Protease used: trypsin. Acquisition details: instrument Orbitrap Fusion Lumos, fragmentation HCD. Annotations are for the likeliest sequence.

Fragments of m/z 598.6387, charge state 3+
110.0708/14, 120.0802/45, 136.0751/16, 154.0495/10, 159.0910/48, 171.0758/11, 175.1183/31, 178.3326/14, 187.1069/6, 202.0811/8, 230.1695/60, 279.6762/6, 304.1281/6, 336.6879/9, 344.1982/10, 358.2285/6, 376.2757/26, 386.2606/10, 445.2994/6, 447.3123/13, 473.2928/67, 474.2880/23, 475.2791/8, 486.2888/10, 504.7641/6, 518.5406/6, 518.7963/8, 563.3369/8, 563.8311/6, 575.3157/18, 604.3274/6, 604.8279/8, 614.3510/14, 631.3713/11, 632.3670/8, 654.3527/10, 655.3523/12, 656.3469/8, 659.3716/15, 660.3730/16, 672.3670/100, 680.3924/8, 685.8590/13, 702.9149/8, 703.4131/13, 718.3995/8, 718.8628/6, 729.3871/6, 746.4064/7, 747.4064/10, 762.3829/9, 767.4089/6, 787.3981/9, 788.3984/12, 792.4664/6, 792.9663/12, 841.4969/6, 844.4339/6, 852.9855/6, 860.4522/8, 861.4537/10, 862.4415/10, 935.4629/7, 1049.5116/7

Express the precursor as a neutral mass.
Using (m/z − 1.00728) × 3, the mass is 1792.894 Da.

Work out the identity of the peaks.
120.0802 imm(F)
159.0910 imm(W)
175.1183 y1+
202.0811 int. SN
230.1695 tag ion
336.6879 y6++
445.2994 a2+
473.2928 b2+
575.3157 y5+
631.3713 a3+
654.3527 y6-H2O+
659.3716 b3+
672.3670 y6+
729.3871 b4-NH3+
746.4064 b4+
787.3981 y7+
860.4522 b5+

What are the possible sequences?
DK(+229.16)WSNFDPTGLER [99%]

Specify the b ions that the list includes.
b2, b3, b4 and b5.

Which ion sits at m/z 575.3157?
That peak, m/z 575.3157, is y5+: the last 5 residues (TGLER), charge 1+.